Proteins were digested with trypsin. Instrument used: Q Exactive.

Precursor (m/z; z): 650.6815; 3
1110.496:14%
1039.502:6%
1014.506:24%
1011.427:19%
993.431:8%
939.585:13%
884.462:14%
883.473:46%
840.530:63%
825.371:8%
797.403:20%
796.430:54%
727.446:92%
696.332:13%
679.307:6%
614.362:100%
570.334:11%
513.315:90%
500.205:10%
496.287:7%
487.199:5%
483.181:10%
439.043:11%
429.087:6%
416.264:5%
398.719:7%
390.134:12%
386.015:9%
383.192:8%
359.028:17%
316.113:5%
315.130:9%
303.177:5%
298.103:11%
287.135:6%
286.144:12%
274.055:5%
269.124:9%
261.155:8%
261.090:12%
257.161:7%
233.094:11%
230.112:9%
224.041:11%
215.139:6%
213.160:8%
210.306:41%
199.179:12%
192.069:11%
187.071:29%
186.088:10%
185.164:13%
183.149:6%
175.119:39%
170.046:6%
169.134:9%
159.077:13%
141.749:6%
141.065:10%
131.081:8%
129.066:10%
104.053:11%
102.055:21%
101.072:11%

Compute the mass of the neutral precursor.
1949.023 Da [(m/z − 1.00728) × 3].

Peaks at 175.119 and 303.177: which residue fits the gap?
With a residue mass of 128.059, glutamine (Q) matches the gap of 128.058.

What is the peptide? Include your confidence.
QADQGPVEGEVILTPIQR
How sure: confident

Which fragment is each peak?
a1+ 101.072; E immonium 102.055; internal AD-CO 159.077; y1+ 175.119; internal VI-CO 185.164; internal QG 186.088; internal AD 187.071; internal VI 213.160; internal LT 215.139; y4++ 257.161; a3+ 287.135; b3-NH3+ 298.103; y2+ 303.177; b3+ 315.130; internal EGE 316.113; internal GPVE 383.192; y3+ 416.264; b5-NH3+ 483.181; y4-NH3+ 496.287; b5+ 500.205; y4+ 513.315; y5+ 614.362; b7-NH3+ 679.307; b7+ 696.332; y6+ 727.446; b8+ 825.371; y7+ 840.530; y8+ 939.585; b10-H2O+ 993.431; b10+ 1011.427; b11+ 1110.496

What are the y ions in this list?
y1, y2, y3, y4, y5, y6, y7 and y8.